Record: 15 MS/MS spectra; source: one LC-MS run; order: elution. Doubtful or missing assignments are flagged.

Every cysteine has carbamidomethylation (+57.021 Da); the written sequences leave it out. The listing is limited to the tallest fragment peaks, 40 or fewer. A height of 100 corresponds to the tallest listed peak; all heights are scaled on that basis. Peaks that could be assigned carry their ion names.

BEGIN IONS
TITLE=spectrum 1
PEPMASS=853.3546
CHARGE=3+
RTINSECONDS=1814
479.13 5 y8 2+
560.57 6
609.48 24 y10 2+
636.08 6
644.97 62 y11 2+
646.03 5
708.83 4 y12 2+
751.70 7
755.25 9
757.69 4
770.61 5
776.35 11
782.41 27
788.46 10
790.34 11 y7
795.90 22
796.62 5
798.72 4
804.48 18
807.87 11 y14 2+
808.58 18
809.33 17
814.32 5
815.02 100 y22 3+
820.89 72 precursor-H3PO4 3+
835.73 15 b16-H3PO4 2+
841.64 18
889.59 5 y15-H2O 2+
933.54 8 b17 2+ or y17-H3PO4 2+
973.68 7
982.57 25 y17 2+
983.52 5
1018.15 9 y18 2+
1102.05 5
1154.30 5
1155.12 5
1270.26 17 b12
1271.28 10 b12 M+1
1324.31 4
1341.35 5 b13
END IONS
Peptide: DGPSS(ph)APAT(ph)PTKAPYS(ph)PTTSKEK
Match confidence: 0.35
Competing matches: DGPS(ph)SAPAT(ph)PTKAPYS(ph)PTTSKEK 0.35; DGPS(ph)S(ph)APATPTKAPYS(ph)PTTSKEK 0.05

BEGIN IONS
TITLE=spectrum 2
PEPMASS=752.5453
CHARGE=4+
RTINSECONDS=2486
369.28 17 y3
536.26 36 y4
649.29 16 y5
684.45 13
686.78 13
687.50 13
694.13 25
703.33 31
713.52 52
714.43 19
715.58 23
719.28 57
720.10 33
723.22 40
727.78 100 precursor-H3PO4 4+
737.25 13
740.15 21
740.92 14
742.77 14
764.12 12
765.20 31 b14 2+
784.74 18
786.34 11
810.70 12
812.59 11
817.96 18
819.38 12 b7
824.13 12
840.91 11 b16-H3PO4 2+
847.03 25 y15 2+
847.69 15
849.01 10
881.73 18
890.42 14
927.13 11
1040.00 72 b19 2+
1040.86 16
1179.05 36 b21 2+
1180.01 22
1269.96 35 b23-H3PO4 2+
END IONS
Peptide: WSDSSKQDDS(ph)PSGASYGQDYDLS(ph)PPR as its M+2 isotope
Match confidence: 0.50
Competing matches: WS(ph)DSSKQDDSPSGASYGQDYDLS(ph)PPR as its M+2 isotope 0.10; WSDS(ph)SKQDDSPSGASYGQDYDLS(ph)PPR as its M+2 isotope 0.10; WSDSS(ph)KQDDSPSGASYGQDYDLS(ph)PPR as its M+2 isotope 0.10

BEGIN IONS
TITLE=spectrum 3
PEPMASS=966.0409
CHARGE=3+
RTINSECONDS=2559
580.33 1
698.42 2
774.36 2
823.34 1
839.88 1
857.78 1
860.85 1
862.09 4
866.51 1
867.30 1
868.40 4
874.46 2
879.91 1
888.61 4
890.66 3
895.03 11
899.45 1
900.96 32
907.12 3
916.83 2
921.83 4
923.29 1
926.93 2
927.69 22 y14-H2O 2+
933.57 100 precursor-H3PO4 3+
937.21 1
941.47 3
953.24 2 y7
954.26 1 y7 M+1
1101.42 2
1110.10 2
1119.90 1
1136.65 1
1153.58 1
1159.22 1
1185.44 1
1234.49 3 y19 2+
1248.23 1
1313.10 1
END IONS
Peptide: AEIDS(ph)HSFGEKNS(ph)TLS(ph)EEDYIER
Match confidence: 0.20
Competing matches: AEIDS(ph)HSFGEKNS(ph)T(ph)LSEEDYIER 0.15; AEIDS(ph)HS(ph)FGEKNS(ph)TLSEEDYIER 0.15; AEIDSHS(ph)FGEKNS(ph)TLS(ph)EEDYIER 0.10

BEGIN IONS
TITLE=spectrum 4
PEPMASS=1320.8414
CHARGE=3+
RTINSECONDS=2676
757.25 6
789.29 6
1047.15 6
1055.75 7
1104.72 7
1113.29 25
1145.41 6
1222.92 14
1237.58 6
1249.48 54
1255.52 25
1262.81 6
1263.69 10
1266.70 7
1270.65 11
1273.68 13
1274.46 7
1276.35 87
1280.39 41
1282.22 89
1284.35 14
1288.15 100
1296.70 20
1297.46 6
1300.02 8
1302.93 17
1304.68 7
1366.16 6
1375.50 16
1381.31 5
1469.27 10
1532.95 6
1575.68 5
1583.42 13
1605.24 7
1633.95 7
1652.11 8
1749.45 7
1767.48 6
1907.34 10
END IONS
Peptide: unknown

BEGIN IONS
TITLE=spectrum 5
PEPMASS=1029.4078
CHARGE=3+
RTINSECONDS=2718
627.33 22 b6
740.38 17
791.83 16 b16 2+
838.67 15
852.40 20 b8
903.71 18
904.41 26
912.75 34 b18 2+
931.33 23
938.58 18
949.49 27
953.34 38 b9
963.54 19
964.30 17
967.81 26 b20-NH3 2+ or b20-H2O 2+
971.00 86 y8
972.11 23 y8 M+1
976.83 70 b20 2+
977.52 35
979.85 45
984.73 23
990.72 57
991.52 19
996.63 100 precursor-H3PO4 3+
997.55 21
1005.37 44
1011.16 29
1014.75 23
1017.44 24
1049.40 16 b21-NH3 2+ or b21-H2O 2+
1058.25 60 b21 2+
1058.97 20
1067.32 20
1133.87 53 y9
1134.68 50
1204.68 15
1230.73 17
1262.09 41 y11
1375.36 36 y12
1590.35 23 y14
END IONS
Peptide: KADNPTPQTPGTSSLSQLGAYGDS(ph)EDSDS(ph) as its M+1 isotope
Match confidence: 0.25
Competing matches: KADNPTPQTPGTSSLSQLGAYGDS(ph)EDS(ph)DS as its M+1 isotope 0.25; KADNPTPQTPGTSSLSQ(deam)LGAYGDSEDS(ph)DS(ph) 0.25; KADNPTPQTPGTSSLSQLGAYGDSEDS(ph)DS(ph) as its M+1 isotope 0.15

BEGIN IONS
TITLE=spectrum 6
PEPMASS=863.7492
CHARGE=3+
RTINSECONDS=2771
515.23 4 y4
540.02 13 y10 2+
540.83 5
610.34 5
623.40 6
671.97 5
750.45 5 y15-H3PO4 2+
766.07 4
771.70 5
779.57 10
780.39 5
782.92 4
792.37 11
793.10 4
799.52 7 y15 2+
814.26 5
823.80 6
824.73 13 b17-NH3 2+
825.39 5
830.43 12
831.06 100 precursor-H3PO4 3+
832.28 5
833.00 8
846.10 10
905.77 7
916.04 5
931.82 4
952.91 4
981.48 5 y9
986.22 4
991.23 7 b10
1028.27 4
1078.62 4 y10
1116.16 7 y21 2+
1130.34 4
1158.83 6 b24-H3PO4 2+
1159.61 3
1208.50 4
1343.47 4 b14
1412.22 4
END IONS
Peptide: GSGRSS(ph)PAPNPALAS(ph)PGPAQLQLVR as its M+1 isotope
Match confidence: 0.65
Competing matches: GSGRS(ph)SPAPNPALAS(ph)PGPAQLQLVR as its M+1 isotope 0.15; GS(ph)GRSSPAPNPALAS(ph)PGPAQLQLVR as its M+1 isotope 0.15

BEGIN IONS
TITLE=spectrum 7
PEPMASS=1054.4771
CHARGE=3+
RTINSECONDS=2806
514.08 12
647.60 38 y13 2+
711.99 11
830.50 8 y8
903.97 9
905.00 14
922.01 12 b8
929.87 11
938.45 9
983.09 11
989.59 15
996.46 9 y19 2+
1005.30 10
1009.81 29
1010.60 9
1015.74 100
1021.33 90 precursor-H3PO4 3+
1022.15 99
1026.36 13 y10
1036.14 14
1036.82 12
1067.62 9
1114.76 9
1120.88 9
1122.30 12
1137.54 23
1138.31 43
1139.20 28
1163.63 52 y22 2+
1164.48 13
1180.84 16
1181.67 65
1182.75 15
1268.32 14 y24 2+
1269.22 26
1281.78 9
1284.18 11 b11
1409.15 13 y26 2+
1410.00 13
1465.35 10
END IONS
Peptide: TLENS(ph)PISSCDTS(ph)DAEGPLPVNSAAVLKK as its M+1 isotope
Match confidence: 0.30
Competing matches: TLENS(ph)PISS(ph)CDTSDAEGPLPVNSAAVLKK as its M+1 isotope 0.20; TLENS(ph)PIS(ph)SCDTSDAEGPLPVNSAAVLKK as its M+1 isotope 0.15; TLENS(ph)PISSCDT(ph)SDAEGPLPVNSAAVLKK as its M+1 isotope 0.15

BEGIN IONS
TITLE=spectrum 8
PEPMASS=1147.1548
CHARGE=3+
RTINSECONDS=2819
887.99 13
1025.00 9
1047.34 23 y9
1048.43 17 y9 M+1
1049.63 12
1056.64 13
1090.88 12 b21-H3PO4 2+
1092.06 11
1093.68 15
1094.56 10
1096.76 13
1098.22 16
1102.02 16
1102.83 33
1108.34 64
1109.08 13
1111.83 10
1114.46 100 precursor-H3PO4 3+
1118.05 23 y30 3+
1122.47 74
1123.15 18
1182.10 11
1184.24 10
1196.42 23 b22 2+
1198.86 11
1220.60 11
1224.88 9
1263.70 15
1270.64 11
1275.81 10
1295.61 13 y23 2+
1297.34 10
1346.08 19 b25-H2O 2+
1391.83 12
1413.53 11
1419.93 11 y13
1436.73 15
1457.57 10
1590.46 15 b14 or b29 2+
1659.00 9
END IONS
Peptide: SAGS(ph)PS(ph)SDQDEKQLGQDESTAITSEQNDILK as its M+1 isotope
Match confidence: 0.25
Competing matches: SAGS(ph)PSS(ph)DQDEKQLGQDESTAITSEQNDILK as its M+1 isotope 0.20; S(ph)AGS(ph)PSSDQDEKQLGQDESTAITSEQNDILK as its M+1 isotope 0.20; S(ph)AGSPS(ph)SDQDEKQLGQDESTAITSEQNDILK as its M+1 isotope 0.05

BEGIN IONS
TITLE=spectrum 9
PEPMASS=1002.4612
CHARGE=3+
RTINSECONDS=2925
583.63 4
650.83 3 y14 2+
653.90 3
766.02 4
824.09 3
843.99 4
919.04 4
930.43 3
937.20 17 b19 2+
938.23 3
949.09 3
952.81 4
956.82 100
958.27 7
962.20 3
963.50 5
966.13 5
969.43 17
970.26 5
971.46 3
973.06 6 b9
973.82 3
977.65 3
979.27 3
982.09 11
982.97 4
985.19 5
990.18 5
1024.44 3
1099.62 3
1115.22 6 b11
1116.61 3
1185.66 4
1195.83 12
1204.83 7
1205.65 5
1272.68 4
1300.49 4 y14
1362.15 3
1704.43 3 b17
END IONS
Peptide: EGCPLSEAEAADQSATSPAASDSAAAVEALK as its M+1 isotope
Match confidence: 0.60
Competing matches: -

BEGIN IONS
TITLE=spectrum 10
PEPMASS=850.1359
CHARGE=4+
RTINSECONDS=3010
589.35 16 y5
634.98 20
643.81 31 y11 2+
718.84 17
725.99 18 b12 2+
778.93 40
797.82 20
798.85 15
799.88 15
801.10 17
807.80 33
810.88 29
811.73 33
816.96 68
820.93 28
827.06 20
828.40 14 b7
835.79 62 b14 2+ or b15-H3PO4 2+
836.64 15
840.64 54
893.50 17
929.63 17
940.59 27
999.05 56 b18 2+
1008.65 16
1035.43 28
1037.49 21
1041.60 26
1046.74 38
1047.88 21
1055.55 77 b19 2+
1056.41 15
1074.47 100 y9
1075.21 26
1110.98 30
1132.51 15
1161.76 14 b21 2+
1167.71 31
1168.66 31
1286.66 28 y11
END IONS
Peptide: GYES(ph)PTLSKDYEGYPASAIPDVQEEDTVVR as its M+2 isotope
Match confidence: 0.45
Competing matches: GY(ph)ESPTLSKDYEGYPASAIPDVQEEDTVVR as its M+2 isotope 0.20; GYESPTLS(ph)KDYEGYPASAIPDVQEEDTVVR as its M+2 isotope 0.10

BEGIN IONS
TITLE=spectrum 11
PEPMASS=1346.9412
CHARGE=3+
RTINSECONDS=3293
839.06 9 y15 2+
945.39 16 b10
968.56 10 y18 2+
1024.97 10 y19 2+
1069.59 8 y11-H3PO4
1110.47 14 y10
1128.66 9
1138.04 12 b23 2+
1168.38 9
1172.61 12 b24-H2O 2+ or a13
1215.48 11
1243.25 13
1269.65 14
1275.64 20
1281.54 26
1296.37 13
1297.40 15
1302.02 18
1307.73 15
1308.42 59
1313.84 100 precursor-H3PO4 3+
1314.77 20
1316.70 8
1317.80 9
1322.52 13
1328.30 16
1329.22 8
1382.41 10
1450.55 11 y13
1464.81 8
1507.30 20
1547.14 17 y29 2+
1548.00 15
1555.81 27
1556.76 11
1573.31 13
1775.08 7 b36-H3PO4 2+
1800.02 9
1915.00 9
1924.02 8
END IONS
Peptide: HSSFADTGAAPSALS(ph)PESPVLATSPEPWGPSLSAS(ph)PESR as its M+1 isotope
Match confidence: 0.25
Competing matches: HSSFADTGAAPSALSPES(ph)PVLATSPEPWGPSLSAS(ph)PESR as its M+1 isotope 0.25; HSSFADTGAAPSALS(ph)PESPVLATSPEPWGPSLSASPES(ph)R as its M+1 isotope 0.05; HSSFADTGAAPSALSPES(ph)PVLATSPEPWGPSLSASPES(ph)R as its M+1 isotope 0.05

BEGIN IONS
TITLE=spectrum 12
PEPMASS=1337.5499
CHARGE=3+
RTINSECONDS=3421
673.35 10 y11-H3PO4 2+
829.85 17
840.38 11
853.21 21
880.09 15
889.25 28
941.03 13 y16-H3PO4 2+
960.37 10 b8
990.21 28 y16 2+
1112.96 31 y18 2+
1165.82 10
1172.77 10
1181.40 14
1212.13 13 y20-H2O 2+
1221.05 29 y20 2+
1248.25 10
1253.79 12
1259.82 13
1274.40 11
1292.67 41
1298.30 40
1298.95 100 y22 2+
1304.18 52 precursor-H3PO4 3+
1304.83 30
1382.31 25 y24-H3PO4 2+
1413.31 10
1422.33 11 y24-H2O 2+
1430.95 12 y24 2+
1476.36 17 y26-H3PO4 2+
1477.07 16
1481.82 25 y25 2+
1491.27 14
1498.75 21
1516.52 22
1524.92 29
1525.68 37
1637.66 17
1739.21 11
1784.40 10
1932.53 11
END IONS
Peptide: SQEDEEEISTS(ph)PGVSEFVSDAFDTCS(ph)LNQEDLRK as its M+2 isotope
Match confidence: 0.50
Competing matches: SQEDEEEISTS(ph)PGVSEFVSDAFDT(ph)CSLNQEDLRK as its M+2 isotope 0.25; SQEDEEEISTS(ph)PGVSEFVS(ph)DAFDTCSLNQEDLRK as its M+2 isotope 0.05

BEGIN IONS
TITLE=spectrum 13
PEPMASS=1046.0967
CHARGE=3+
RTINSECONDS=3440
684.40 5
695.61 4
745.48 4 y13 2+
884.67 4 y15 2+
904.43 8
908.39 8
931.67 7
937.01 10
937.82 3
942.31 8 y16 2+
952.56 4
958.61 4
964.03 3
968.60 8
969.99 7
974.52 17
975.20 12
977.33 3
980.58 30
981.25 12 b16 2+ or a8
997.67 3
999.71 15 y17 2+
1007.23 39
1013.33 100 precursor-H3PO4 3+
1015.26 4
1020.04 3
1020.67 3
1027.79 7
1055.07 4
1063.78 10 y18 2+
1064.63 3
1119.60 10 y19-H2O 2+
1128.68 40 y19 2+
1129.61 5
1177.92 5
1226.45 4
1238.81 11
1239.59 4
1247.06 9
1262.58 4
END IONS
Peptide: LDS(ph)MS(ph)SVEEDDYDTLTDIDSDKNVIR as its M+1 isotope
Match confidence: 0.40
Competing matches: LDS(ph)MSS(ph)VEEDDYDTLTDIDSDKNVIR as its M+1 isotope 0.30; LDSMS(ph)S(ph)VEEDDYDTLTDIDSDKNVIR as its M+1 isotope 0.20

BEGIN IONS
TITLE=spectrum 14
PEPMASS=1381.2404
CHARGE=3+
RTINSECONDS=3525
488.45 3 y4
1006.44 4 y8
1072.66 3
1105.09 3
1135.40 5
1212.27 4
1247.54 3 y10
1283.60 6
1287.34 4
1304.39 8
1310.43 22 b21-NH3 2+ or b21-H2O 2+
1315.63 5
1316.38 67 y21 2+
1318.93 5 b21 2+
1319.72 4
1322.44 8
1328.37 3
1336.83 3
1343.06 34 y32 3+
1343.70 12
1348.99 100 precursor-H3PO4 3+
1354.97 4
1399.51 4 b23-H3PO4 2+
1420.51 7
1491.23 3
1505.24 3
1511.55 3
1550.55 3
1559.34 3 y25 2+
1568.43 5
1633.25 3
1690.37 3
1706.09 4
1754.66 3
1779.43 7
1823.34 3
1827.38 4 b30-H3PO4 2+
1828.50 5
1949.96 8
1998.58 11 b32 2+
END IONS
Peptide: NAS(ph)TS(ph)FQELEDKKELSEES(ph)EDEELQLEEFPMLK
Match confidence: 0.15
Competing matches: NAS(ph)TS(ph)FQELEDKKELS(ph)EESEDEELQLEEFPMLK 0.15; NAS(ph)TSFQELEDKKELS(ph)EES(ph)EDEELQLEEFPMLK 0.15; NASTS(ph)FQELEDKKELS(ph)EES(ph)EDEELQLEEFPMLK 0.10

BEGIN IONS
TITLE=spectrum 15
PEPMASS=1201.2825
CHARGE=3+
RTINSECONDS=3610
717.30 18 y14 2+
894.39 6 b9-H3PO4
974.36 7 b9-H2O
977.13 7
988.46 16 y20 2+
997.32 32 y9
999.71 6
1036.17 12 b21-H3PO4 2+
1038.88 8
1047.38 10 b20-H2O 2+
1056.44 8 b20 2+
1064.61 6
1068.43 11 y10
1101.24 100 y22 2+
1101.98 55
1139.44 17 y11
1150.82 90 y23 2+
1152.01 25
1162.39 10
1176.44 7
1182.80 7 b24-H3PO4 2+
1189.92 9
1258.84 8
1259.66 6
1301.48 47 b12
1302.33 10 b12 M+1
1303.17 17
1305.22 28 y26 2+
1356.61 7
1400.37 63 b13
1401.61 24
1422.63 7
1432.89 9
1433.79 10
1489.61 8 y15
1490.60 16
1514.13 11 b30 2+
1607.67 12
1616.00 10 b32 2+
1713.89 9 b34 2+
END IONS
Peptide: HAS(ph)VPATFTPIVVPEPAMSVGPPVAAPEPVGFPVR as its M+1 isotope
Match confidence: 0.40
Competing matches: HASVPATFT(ph)PIVVPEPAMSVGPPVAAPEPVGFPVR as its M+1 isotope 0.25; HASVPAT(ph)FTPIVVPEPAMSVGPPVAAPEPVGFPVR as its M+1 isotope 0.20

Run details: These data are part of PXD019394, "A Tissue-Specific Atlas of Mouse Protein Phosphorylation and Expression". The sample was obtained from Mus musculus. Digestion of the proteins employed trypsin. Note that the data were acquired on LTQ Orbitrap with CID fragmentation. MS2 resolution: low (0.5 m/z tolerance).